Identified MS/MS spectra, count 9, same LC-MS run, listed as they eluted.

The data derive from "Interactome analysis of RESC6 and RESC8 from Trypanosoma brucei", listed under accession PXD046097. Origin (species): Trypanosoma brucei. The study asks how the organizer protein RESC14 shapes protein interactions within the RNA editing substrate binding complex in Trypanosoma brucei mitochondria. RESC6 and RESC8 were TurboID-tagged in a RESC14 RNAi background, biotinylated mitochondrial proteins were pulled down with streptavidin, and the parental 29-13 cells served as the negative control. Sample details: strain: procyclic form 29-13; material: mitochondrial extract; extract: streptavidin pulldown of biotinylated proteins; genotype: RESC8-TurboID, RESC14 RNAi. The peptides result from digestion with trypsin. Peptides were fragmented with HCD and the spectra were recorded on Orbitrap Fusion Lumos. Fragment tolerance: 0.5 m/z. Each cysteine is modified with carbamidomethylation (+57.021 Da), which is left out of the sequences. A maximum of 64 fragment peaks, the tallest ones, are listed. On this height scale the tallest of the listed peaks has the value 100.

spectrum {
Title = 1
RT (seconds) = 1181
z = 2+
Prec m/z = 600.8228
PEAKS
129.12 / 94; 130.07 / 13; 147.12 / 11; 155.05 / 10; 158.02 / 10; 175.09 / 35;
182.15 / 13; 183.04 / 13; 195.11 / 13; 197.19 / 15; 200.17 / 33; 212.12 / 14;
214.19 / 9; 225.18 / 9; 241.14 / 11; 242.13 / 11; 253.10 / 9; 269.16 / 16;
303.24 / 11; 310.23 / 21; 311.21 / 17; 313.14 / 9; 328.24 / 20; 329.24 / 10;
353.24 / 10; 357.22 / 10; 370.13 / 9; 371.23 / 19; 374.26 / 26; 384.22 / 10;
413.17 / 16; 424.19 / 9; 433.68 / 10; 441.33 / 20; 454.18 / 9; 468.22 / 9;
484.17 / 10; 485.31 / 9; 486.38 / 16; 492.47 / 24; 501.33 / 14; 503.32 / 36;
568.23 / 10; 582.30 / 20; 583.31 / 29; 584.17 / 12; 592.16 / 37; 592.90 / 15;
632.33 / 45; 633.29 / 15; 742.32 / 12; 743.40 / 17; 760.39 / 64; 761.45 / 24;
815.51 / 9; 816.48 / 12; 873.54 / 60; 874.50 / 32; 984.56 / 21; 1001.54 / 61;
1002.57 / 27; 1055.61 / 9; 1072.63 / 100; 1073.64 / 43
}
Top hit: KAQLQEEAQR
Est. probability: 0.99
Mass error: +4.3 ppm
Precursor neutral mass: 1199.631 Da
Fragment assignments: 175.09 is y1, 182.15 is b2-H2O, 200.17 is b2, 303.24 is y2, 310.23 is b3-H2O, 328.24 is b3, 357.22 is y3-NH3, 374.26 is y3, 441.33 is b4, 501.33 is y8^2, 503.32 is y4, 592.16 is p-H2O^2, 632.33 is y5, 633.29 is y5 M+1, 743.40 is y6-NH3, 760.39 is y6, 761.45 is y6 M+1, 873.54 is y7, 874.50 is y7 M+1, 984.56 is y8-NH3, 1001.54 is y8, 1002.57 is y8 M+1, 1072.63 is y9, 1073.64 is y9 M+1

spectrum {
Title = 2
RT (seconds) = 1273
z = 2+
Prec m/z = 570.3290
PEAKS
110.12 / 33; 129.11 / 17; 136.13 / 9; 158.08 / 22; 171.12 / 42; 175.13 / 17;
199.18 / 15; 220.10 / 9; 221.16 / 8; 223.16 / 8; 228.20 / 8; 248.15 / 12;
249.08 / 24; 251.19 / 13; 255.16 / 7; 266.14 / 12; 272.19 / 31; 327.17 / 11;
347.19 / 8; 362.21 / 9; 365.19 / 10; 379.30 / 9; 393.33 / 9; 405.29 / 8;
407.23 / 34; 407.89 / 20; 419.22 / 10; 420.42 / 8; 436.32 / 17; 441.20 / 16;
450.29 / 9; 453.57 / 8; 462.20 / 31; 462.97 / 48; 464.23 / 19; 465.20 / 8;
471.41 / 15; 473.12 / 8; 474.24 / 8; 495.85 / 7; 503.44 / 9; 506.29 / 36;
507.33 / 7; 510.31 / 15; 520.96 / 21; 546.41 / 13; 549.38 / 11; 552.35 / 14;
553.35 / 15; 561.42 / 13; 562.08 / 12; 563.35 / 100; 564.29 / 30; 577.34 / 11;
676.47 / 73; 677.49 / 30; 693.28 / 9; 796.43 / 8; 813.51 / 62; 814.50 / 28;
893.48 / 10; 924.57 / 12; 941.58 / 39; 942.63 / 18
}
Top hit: VVQHLGPHPR
Est. probability: 0.99
Mass error: +6.6 ppm
Precursor neutral mass: 1138.643 Da
Fragment assignments: 110.12 is H immonium, 158.08 is y1-NH3, 171.12 is a2, 175.13 is y1, 199.18 is b2, 255.16 is y2-NH3, 272.19 is y2, 327.17 is b3, 407.23 is y7^2, 436.32 is a4, 464.23 is b4, 465.20 is b4 M+1, 471.41 is y8^2, 506.29 is y4, 507.33 is y4 M+1, 520.96 is y9^2, 549.38 is a5, 561.42 is p-H2O^2, 563.35 is y5, 564.29 is y5 M+1, 577.34 is b5, 676.47 is y6, 677.49 is y6 M+1, 796.43 is y7-NH3, 813.51 is y7, 814.50 is y7 M+1, 941.58 is y8, 942.63 is y8 M+1

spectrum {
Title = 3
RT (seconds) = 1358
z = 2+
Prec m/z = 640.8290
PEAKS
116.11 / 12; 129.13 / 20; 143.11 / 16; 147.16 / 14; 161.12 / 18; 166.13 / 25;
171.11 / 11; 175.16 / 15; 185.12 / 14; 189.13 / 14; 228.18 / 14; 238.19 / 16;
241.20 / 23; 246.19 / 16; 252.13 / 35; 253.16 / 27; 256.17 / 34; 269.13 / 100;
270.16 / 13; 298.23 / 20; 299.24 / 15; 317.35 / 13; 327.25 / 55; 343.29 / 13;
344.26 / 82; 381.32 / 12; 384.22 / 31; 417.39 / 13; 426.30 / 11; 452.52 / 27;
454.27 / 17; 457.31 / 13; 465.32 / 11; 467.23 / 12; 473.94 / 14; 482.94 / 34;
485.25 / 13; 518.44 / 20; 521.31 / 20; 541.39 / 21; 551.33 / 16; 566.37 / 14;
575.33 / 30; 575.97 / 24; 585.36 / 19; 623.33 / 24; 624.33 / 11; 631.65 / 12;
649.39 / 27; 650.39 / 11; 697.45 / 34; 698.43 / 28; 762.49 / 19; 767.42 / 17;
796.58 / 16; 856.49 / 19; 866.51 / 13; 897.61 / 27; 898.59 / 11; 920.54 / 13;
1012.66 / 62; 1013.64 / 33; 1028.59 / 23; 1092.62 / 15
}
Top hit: MHDTVGVSHAVK
Est. probability: 0.99
Mass error: +7.1 ppm
Precursor neutral mass: 1279.643 Da
Fragment assignments: 129.13 is y1-H2O, 147.16 is y1, 228.18 is y2-H2O, 241.20 is a2, 246.19 is y2, 269.13 is b2, 317.35 is y3, 384.22 is b3, 454.27 is y4, 457.31 is a4, 467.23 is b4-H2O, 482.94 is b9^2, 485.25 is b4, 541.39 is y5, 566.37 is b5-H2O or y11-H2O^2, 575.33 is y11^2, 623.33 is b6-H2O, 624.33 is b6-H2O M+1, 697.45 is y7, 796.58 is y8, 897.61 is y9, 898.59 is y9 M+1, 1012.66 is y10, 1013.64 is y10 M+1

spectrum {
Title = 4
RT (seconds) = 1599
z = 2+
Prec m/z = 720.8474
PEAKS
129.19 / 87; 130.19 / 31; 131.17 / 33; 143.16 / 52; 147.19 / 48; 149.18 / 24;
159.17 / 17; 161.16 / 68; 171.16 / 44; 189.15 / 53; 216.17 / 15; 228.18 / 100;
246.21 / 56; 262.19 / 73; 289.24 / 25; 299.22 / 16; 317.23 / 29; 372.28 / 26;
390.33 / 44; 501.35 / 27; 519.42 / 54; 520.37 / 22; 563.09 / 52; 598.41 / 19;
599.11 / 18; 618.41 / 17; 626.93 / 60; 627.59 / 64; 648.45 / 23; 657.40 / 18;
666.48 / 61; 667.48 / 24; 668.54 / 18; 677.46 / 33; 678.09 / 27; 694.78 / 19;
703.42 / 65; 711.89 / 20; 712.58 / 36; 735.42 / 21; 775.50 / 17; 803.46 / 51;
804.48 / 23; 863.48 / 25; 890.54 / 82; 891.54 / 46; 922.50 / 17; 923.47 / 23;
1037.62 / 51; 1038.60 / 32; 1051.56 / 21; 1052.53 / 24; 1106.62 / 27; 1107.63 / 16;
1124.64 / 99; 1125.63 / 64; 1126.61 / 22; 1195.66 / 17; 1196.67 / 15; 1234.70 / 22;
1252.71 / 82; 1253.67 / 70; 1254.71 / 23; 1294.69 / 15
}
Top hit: STGASFSHFEKDK
Est. probability: 0.99
Mass error: +8.4 ppm
Precursor neutral mass: 1439.680 Da
Fragment assignments: 129.19 is y1-H2O, 147.19 is y1, 161.16 is a2, 171.16 is b2-H2O, 189.15 is b2, 228.18 is b3-H2O, 246.21 is b3, 262.19 is y2, 289.24 is a4, 299.22 is b4-H2O, 317.23 is b4, 372.28 is y3-H2O, 390.33 is y3, 501.35 is y4-H2O, 519.42 is y4, 520.37 is y4 M+1, 563.09 is y9^2, 598.41 is y10^2, 626.93 is y11^2, 648.45 is y5-H2O, 666.48 is y5, 667.48 is y5 M+1, 677.46 is y12^2, 711.89 is p-H2O^2, 775.50 is b8, 803.46 is y6, 804.48 is y6 M+1, 890.54 is y7, 891.54 is y7 M+1, 922.50 is b9, 1037.62 is y8, 1038.60 is y8 M+1, 1051.56 is b10, 1106.62 is y9-H2O, 1124.64 is y9, 1125.63 is y9 M+1, 1195.66 is y10, 1196.67 is y10 M+1, 1234.70 is y11-H2O, 1252.71 is y11, 1253.67 is y11 M+1, 1294.69 is b12

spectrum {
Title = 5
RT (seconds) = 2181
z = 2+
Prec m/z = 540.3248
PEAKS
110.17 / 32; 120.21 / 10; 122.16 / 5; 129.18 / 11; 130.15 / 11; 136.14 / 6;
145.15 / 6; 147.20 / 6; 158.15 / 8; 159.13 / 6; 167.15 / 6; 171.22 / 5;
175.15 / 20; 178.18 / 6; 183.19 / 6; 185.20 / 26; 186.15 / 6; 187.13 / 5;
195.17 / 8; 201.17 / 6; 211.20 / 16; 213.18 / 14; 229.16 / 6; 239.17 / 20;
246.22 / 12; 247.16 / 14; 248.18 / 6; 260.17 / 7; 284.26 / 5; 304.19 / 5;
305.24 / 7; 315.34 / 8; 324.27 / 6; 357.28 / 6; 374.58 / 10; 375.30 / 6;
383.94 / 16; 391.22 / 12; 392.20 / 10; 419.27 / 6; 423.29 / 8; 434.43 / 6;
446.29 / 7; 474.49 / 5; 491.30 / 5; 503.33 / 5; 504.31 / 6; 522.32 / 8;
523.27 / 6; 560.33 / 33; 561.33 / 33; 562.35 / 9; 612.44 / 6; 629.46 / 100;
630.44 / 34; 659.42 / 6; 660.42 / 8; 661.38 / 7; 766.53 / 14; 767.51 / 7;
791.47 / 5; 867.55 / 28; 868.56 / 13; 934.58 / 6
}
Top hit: LVTHPLIMR
Est. probability: 0.98
Mass error: +2.7 ppm
Precursor neutral mass: 1078.635 Da
Fragment assignments: 110.17 is H immonium, 158.15 is y1-NH3, 175.15 is y1, 185.20 is a2, 195.17 is b2-H2O, 213.18 is b2, 315.34 is y5^2, 383.94 is y6^2, 419.27 is y3, 423.29 is a4, 612.44 is y5-NH3, 629.46 is y5, 630.44 is y5 M+1, 766.53 is y6, 767.51 is y6 M+1, 867.55 is y7, 868.56 is y7 M+1

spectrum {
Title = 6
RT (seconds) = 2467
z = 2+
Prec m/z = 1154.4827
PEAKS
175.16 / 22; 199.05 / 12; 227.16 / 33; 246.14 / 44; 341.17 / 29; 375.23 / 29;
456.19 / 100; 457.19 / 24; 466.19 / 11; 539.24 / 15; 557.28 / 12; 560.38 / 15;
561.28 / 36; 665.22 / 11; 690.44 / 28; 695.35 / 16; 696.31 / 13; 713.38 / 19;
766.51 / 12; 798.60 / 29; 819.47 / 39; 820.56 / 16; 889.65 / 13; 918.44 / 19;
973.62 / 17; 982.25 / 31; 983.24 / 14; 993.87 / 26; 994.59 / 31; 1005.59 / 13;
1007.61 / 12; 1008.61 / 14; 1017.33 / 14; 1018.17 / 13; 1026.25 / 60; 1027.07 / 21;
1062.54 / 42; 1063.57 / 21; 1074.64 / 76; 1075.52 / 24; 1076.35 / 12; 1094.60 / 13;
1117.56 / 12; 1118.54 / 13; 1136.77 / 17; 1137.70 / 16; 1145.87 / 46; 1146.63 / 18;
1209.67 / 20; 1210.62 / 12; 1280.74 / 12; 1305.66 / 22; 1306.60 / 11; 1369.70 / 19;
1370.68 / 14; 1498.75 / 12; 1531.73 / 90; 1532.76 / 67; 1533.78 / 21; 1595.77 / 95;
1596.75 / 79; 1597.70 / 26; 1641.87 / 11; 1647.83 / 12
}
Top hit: VGTPENDPECM(ox)GSVEEWEAR
Est. probability: 0.99
Mass error: +3.8 ppm
Precursor neutral mass: 2306.951 Da
Fragment assignments: 175.16 is y1, 246.14 is y2, 375.23 is y3, 456.19 is a5, 466.19 is b5-H2O, 561.28 is y4, 690.44 is y5, 695.35 is b7-H2O, 713.38 is b7, 798.60 is y13^2, 819.47 is y6, 820.56 is y6 M+1, 918.44 is y7, 1005.59 is y8, 1026.25 is y17^2, 1062.54 is y9, 1063.57 is y9 M+1, 1145.87 is p-H2O^2, 1209.67 is y10, 1210.62 is y10 M+1, 1369.70 is y11, 1370.68 is y11 M+1, 1498.75 is y12, 1595.77 is y13, 1596.75 is y13 M+1

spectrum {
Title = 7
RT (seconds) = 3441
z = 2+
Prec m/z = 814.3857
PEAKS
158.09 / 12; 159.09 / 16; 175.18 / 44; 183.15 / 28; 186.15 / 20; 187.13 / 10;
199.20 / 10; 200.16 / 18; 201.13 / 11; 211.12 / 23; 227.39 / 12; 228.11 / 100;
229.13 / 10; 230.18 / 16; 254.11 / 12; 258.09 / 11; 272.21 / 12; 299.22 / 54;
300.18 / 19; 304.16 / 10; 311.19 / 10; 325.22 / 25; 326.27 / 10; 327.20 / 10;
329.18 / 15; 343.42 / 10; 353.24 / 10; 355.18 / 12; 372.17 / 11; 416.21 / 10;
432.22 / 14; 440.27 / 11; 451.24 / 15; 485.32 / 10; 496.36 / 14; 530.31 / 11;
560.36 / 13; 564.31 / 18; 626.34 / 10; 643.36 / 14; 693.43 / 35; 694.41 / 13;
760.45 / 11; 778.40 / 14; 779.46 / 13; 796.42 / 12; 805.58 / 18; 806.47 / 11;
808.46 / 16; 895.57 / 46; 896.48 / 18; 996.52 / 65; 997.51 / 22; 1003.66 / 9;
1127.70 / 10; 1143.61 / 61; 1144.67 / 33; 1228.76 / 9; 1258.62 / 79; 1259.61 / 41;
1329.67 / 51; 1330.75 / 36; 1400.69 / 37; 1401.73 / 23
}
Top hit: LNAADFTSDELFER
Est. probability: 0.99
Mass error: +2.6 ppm
Precursor neutral mass: 1626.757 Da
Fragment assignments: 175.18 is y1, 200.16 is a2, 211.12 is b2-NH3, 228.11 is b2, 299.22 is b3, 304.16 is y2, 353.24 is b4-NH3, 451.24 is y3, 485.32 is b5, 564.31 is y4, 693.43 is y5, 694.41 is y5 M+1, 805.58 is p-H2O^2, 808.46 is y6, 895.57 is y7, 896.48 is y7 M+1, 996.52 is y8, 997.51 is y8 M+1, 1143.61 is y9, 1144.67 is y9 M+1, 1258.62 is y10, 1259.61 is y10 M+1, 1329.67 is y11, 1330.75 is y11 M+1, 1400.69 is y12, 1401.73 is y12 M+1

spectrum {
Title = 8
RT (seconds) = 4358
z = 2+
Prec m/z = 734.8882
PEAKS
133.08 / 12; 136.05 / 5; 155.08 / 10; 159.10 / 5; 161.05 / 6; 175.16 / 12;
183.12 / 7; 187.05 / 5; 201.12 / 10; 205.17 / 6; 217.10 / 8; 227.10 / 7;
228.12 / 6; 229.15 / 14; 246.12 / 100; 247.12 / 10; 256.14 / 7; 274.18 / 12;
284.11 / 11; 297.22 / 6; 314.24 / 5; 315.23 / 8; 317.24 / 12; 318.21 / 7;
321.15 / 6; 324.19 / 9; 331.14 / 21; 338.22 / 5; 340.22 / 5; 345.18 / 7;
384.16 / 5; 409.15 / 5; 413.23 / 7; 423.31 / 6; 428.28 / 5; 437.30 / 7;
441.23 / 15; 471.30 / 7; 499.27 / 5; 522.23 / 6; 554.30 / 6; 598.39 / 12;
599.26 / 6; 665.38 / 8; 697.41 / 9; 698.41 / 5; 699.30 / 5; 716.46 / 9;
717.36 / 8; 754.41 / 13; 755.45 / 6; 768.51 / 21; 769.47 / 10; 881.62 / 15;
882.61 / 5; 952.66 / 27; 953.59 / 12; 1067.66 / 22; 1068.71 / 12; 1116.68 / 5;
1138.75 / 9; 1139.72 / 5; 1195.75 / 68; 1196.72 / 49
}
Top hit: CIGADAIAVFLYR
Est. probability: 0.99
Mass error: +5.1 ppm
Precursor neutral mass: 1467.762 Da
Fragment assignments: 133.08 is a1, 136.05 is Y immonium, 175.16 is y1, 246.12 is a2, 256.14 is b2-H2O, 274.18 is b2, 321.15 is y2-NH3, 331.14 is b3, 338.22 is y2, 384.16 is b4-H2O, 441.23 is y7^2, 499.27 is b5-H2O, 598.39 is y4, 599.26 is y4 M+1, 697.41 is y5, 698.41 is y5 M+1, 754.41 is b8-H2O, 755.45 is b8-H2O M+1, 768.51 is y6, 769.47 is y6 M+1, 881.62 is y7, 882.61 is y7 M+1, 952.66 is y8, 953.59 is y8 M+1, 1067.66 is y9, 1068.71 is y9 M+1, 1138.75 is y10, 1139.72 is y10 M+1, 1195.75 is y11, 1196.72 is y11 M+1

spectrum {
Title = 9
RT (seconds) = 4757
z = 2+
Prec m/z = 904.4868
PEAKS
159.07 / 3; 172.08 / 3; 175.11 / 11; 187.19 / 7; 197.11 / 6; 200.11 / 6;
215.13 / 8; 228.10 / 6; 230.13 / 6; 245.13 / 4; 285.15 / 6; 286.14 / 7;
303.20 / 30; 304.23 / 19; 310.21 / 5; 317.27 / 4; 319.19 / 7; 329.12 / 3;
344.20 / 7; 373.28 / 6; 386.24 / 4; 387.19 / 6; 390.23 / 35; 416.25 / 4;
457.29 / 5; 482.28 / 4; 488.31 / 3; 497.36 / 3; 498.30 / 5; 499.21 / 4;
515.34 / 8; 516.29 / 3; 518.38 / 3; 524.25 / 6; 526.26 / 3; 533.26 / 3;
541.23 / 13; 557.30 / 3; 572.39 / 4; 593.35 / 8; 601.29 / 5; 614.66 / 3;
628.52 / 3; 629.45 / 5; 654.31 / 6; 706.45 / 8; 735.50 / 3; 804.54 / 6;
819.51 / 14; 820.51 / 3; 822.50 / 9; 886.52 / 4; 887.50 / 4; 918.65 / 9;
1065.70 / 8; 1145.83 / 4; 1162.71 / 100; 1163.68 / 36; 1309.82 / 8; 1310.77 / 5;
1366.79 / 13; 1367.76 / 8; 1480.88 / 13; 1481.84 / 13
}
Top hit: LTINGFPFVILSSDER
Est. probability: 0.99
Mass error: +4.1 ppm
Precursor neutral mass: 1806.959 Da
Fragment assignments: 175.11 is y1, 187.19 is a2, 215.13 is b2, 304.23 is y2, 310.21 is b3-H2O, 482.28 is b5-NH3, 488.31 is y4-H2O, 593.35 is y5, 628.52 is b6-H2O, 629.45 is b6-NH3, 706.45 is y6, 819.51 is y7, 820.51 is y7 M+1, 918.65 is y8, 1065.70 is y9, 1162.71 is y10, 1163.68 is y10 M+1, 1309.82 is y11, 1310.77 is y11 M+1, 1366.79 is y12, 1367.76 is y12 M+1, 1480.88 is y13, 1481.84 is y13 M+1